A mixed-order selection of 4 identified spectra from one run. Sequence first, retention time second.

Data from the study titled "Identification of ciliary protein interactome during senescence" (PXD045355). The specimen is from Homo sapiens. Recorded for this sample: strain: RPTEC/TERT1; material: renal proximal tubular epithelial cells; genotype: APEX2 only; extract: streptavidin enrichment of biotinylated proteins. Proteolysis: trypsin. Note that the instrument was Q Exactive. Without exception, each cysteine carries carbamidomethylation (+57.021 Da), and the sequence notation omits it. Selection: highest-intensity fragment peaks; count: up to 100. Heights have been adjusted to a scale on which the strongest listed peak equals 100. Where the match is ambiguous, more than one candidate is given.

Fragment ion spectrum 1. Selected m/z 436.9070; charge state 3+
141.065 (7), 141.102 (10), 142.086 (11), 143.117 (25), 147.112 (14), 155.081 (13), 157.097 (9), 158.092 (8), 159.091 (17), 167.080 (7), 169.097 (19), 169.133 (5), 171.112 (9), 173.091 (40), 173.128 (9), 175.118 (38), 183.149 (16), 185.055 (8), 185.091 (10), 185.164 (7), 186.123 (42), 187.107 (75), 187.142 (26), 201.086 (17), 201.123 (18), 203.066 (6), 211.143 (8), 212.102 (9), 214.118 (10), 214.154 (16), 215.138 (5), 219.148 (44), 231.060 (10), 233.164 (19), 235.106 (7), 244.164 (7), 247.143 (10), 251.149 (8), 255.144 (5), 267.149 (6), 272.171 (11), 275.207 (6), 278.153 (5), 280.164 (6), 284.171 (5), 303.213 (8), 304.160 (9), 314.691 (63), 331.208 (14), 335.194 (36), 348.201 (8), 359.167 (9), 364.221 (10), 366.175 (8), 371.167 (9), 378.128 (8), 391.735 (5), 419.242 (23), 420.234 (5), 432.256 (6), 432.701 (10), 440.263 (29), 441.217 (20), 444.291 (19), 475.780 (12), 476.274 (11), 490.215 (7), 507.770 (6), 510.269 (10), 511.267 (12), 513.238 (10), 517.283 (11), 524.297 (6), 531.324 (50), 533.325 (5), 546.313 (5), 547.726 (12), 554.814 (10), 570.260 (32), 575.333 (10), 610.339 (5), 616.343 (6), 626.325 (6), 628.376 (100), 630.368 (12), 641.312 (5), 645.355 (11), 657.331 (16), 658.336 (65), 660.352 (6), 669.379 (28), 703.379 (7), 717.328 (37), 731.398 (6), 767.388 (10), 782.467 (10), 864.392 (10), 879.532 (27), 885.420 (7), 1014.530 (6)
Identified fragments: y1 (175.118); y2 (272.171); y3 (419.242); y5 (669.379); y5²⁺ (335.194); y6 (782.467); y6²⁺ (391.735); y7²⁺ (440.263); y8²⁺ (475.780); y10²⁺ (554.814); b2 (201.086); y1-NH3 (158.092); y2-NH3 (255.144); b10-H2O²⁺ (510.269); a2 (173.091); int(PLH) (348.201)
Proposed peptides:
1. AEGTAPLHIFPR (prob. 99%)
Retention time: 59.2 min

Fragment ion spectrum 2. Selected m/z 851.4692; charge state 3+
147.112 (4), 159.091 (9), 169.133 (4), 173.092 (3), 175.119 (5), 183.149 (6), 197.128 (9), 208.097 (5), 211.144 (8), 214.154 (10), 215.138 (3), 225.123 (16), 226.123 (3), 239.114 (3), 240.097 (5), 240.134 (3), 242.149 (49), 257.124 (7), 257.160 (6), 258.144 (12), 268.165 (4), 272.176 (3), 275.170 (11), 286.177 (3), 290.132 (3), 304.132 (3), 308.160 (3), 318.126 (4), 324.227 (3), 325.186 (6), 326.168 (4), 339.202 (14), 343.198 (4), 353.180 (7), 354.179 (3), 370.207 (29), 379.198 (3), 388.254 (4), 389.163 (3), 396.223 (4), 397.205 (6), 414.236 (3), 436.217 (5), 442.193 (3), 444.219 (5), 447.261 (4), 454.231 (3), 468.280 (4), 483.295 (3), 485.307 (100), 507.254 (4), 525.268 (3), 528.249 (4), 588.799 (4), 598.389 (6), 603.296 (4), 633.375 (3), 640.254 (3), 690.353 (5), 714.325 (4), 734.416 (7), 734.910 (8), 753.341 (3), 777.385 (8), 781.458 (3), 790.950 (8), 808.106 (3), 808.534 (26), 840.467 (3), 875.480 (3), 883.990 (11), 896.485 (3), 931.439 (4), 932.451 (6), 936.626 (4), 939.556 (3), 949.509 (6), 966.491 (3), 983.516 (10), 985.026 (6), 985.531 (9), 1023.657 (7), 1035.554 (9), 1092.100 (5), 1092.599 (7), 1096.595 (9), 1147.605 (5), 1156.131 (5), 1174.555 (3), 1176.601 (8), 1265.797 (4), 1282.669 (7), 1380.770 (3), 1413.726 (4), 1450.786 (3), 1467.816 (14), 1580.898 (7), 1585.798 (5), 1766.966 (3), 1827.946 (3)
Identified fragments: y1 (147.112); y2 (275.170); y3 (388.254); y4 (485.307); y5 (598.389); y7 (808.534); y8 (936.626); y9 (1023.657); y11²⁺ (633.375); y12 (1380.770); y13 (1467.816); y13²⁺ (734.416); y14 (1580.898); y14²⁺ (790.950); y15 (1766.966); y15²⁺ (883.990); y16²⁺ (949.509); y17²⁺ (985.026); y18²⁺ (1035.554); y19²⁺ (1092.100); y20²⁺ (1156.131); b2 (242.149); b3 (370.207); b4 (483.295); y2-H2O (257.160); y2-NH3 (258.144); y4-NH3 (468.280); y13-NH3 (1450.786); y15-NH3²⁺ (875.480); y20-NH3²⁺ (1147.605); b2-NH3 (225.123); b3-NH3 (353.180); a2 (214.154); int(TA) (173.092); int(PL-CO) (183.149); int(LT-H2O) (197.128); int(PL) (211.144); int(LT) (215.138); int(QQ) (257.124); int(LTA-H2O) (268.165); int(LTA) (286.177); int(MW-CO) (290.132); int(TAM) (304.132); int(MW) (318.126); int(PLI) (324.227); int(QLT-H2O) (325.186); int(PLQ) (339.202); int(QLT) (343.198); int(AMW) (389.163); int(QLTA) (414.236); immonium W (159.091); y17²⁺ M+1 (985.531); y19²⁺ M+1 (1092.599)
Proposed peptides:
1. LQQLTAMWLSDNQSKPLIPLQK (prob. 99%)
Retention time: 84.1 min

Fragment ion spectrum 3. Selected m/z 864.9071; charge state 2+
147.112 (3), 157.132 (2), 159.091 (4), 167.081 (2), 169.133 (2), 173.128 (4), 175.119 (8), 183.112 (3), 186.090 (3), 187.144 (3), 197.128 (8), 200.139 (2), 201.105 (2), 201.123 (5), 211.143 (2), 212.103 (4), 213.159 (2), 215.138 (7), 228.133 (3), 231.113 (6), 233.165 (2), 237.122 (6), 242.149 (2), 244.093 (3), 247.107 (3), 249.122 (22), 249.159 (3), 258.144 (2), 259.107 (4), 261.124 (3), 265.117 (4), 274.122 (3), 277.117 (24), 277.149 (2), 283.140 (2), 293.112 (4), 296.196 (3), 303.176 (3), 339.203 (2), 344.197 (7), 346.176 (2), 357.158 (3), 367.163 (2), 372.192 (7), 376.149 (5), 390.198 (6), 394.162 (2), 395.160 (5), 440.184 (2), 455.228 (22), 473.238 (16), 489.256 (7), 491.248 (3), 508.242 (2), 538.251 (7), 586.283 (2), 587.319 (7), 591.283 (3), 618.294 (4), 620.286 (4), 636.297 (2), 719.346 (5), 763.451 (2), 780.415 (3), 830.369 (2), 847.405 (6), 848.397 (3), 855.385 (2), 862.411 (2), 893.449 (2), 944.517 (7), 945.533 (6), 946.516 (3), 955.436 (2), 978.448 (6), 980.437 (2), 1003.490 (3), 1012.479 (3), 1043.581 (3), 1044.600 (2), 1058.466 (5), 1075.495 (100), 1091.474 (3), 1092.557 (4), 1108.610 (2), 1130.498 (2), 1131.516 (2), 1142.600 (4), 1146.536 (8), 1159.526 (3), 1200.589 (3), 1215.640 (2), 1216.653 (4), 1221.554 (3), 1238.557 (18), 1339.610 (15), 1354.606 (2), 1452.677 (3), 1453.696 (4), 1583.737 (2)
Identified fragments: y1 (175.119); y2 (303.176); y3 (489.256); y4 (618.294); y5 (719.346); y6 (847.405); y7 (978.448); y8 (1075.495); y8²⁺ (538.251); y9 (1238.557); y10 (1339.610); y11 (1452.677); b2 (277.117); b3 (390.198); b4 (491.248); y6-NH3 (830.369); y8-NH3 (1058.466); b2-H2O (259.107); b3-H2O (372.192); b4-H2O (473.238); b5-H2O (636.297); a2 (249.122); int(LT-CO) (187.144); int(LT-H2O) (197.128); int(LT) (215.138); int(TY-CO) (237.122); int(TY-H2O) (247.107); int(YP) (261.124); int(TY) (265.117); int(PMQ) (357.158); immonium W (159.091)
Proposed peptides:
1. EFLTYPMQTEWQR (prob. 99%)
Retention time: 75.5 min

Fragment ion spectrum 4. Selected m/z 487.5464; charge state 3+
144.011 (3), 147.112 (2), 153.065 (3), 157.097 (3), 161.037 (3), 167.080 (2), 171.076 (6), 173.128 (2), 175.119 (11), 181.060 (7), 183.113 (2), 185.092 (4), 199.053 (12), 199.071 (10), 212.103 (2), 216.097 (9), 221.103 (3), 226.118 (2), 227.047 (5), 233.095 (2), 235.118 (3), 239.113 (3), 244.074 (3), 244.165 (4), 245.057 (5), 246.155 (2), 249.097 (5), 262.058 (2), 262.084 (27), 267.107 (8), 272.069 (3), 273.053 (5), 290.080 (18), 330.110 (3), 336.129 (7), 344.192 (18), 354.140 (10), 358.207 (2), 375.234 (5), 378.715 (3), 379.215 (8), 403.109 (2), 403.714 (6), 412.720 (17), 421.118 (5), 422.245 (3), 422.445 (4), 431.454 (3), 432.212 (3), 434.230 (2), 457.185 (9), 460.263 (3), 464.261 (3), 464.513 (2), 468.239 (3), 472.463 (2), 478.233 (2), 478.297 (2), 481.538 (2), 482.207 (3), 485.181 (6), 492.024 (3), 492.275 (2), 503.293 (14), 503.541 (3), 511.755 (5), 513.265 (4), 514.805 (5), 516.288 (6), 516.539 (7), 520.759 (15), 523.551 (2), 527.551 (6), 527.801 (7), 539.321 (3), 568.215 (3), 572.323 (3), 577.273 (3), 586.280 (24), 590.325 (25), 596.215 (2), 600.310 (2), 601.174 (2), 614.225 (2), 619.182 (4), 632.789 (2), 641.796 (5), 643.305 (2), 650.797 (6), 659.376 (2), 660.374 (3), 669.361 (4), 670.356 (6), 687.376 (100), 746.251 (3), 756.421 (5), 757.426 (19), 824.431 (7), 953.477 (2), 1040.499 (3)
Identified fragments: y1 (175.119); y3 (375.234); y4 (503.293); y5 (590.325); y6 (687.376); y6²⁺ (344.192); y7 (824.431); y7²⁺ (412.720); y8 (953.477); y9 (1040.499); y9²⁺ (520.759); y10²⁺ (586.280); y11²⁺ (650.797); b2 (290.080); b3 (421.118); y3-NH3 (358.207); y6-H2O (669.361); y6-NH3 (670.356); y7-H2O²⁺ (403.714); y8-H2O²⁺ (468.239); y9-H2O²⁺ (511.755); y10-H2O²⁺ (577.273); y11-H2O²⁺ (641.796); b2-H2O (272.069); b3-H2O (403.109); b5-H2O (619.182); a2 (262.084); parent-H2O³⁺ (481.538); int(PS-CO) (157.097); int(PS-H2O) (167.080); int(PS) (185.092); int(SQ) (216.097); int(HP) (235.118); int(EH-CO) (239.113); int(EH-H2O) (249.097); int(EH) (267.107); int(SEH-H2O) (336.129); int(SEH) (354.140); int(MSEH) (485.181); int(PSQTV) (513.265)
Proposed peptides:
1. CEMSEHPSQTVR (prob. 99%)
Retention time: 27.2 min